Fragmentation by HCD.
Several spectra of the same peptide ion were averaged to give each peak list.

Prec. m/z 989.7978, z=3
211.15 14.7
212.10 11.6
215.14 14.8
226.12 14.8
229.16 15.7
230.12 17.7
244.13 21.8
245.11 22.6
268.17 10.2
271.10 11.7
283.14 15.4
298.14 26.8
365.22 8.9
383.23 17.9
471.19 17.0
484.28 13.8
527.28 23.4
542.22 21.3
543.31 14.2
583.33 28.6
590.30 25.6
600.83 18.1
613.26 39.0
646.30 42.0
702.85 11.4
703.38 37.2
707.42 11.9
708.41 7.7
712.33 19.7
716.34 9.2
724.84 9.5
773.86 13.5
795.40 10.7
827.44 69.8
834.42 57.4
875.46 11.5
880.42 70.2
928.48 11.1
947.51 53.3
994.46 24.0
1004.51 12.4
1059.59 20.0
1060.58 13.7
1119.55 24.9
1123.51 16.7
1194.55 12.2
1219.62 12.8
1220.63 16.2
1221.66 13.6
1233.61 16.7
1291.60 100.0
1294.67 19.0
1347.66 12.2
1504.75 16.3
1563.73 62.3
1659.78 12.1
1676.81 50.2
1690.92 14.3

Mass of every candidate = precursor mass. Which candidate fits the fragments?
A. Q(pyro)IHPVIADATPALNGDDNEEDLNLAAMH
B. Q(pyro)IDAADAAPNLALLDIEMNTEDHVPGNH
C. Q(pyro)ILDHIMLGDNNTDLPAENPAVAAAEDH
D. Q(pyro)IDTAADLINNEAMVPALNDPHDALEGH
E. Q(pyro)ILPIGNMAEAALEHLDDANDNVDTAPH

Option C, Q(pyro)ILDHIMLGDNNTDLPAENPAVAAAEDH.

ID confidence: 0.99
Ion assignments:
271.10 y2
471.19 y4
542.22 y5
613.26 y6
712.33 y7
880.42 y9
994.46 y10
1123.51 y11
1194.55 y12
1291.60 y13
646.30 y13^2
702.85 y14^2
590.30 b5
703.38 b6
834.42 b7
947.51 b8
1119.55 b10
1233.61 b11
1347.66 b12
724.84 b13^2
1563.73 b14
1676.81 b15
716.34 b13-NH3^2
773.86 b14-NH3^2
1659.78 b15-NH3
211.15 internal LP
212.10 internal NP
268.17 internal PAV
283.14 internal NPA
298.14 internal PAE